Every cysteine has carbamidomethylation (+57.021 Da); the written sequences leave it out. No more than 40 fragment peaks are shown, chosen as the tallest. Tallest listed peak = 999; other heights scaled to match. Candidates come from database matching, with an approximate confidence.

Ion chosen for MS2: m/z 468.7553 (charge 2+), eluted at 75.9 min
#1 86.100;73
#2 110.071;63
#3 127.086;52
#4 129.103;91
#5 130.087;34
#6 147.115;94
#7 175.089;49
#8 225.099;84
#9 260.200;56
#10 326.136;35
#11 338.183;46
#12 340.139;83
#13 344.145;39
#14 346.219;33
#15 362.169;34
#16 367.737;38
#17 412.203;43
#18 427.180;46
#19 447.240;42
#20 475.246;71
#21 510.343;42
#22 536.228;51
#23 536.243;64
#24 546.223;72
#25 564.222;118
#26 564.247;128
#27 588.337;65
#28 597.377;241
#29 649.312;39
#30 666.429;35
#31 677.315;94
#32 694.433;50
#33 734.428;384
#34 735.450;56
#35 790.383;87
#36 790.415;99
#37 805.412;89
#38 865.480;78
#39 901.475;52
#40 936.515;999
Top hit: AMHSHILK
Conf.: 0.70
Other candidates: AMHSHIIK (0.30)
The sequence fits with Ile and with Leu.
Observed mass: 935.496 Da
Fragment assignments, taking the likeliest candidate:
| m/z | ion |
|---|---|
| 86.100 | Imm-L/I |
| 110.071 | Imm-H |
| 129.103 | y1-18 |
| 130.087 | y1-17 |
| 147.115 | y1 |
| 175.089 | a2 |
| 260.200 | y2 |
| 338.183 | SHI internal |
| 340.139 | b3 |
| 427.180 | b4 |
| 475.246 | HSHI internal |
| 510.343 | y4 |
| 536.243 | a5 |
| 546.223 | b5-18 |
| 564.247 | b5 |
| 597.377 | y5 |
| 677.315 | b6 |
| 734.428 | y6 |
| 790.415 | b7 |
| 865.480 | y7 |
| 936.515 | prec |

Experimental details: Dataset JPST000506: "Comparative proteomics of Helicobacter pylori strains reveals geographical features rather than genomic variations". Sample conditions: organism: Helicobacter pylori. enzyme=trypsin.